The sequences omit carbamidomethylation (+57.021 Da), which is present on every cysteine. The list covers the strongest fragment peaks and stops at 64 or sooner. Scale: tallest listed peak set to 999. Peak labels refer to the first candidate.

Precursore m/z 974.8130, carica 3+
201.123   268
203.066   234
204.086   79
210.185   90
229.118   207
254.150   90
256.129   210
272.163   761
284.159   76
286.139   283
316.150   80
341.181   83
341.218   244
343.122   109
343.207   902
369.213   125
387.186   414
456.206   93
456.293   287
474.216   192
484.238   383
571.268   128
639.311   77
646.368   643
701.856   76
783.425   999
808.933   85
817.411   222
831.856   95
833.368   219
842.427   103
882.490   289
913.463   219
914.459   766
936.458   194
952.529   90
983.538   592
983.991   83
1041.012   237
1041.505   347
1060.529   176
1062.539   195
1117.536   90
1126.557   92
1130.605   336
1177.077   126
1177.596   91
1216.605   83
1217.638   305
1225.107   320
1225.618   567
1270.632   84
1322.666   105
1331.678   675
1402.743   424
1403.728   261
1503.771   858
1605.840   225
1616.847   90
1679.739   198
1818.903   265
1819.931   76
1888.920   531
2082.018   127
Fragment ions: y3 (343.207) | y4 (456.293) | y5 (646.368) | y6 (783.425) | y7 (882.490) | y8 (983.538) | y9 (1130.605) | y10 (1217.638) | y11 (1331.678) | y12++ (701.856) | y13 (1503.771) | y14 (1616.847) | y14++ (808.933) | y16 (1818.903) | y18++ (1041.012) | y22++ (1225.107) | b3 (272.163) | b4 (387.186) | b5 (474.216) | b6 (571.268) | b9 (842.427) | y20-NH3++ (1117.536) | y22-NH3++ (1216.605) | b3-H2O (254.150) | b5-H2O (456.206) | int(TV) (201.123) | int(DS) (203.066) | int(LD) (229.118) | int(PTG) (256.129) | int(GLD) (286.139) | int(LDS) (316.150) | int(PTGI) (369.213) | int(PTGID) (484.238) | y18++ isotope (1041.505) | y22++ isotope (1225.618)
Top candidate: TGLDSPTGIDFSDITANSFTVHW[Trp->Kynurenin]IAPR
Assignment confidence: high, 90%
Other possibilities: none close
PTMs: oxidation to kynurenine on W23
Molecular formula: C130H196N34O43
Theoretical neutral mass: 2921.4196 Da
Error: -0.8 ppm
Cleavages seen: 18 of 26
Source protein: Fibronectin (FN1, P02751)
Taxon: Homo sapiens
Measured neutral mass: 2921.417 Da

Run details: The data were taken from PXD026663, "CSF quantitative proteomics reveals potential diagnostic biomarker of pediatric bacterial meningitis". Taxon: Homo sapiens. The sample: material: cerebrospinal fluid. Protease used: trypsin. Instrument = Q Exactive. The software merged each recognised isotope cluster into one peak at charge 1.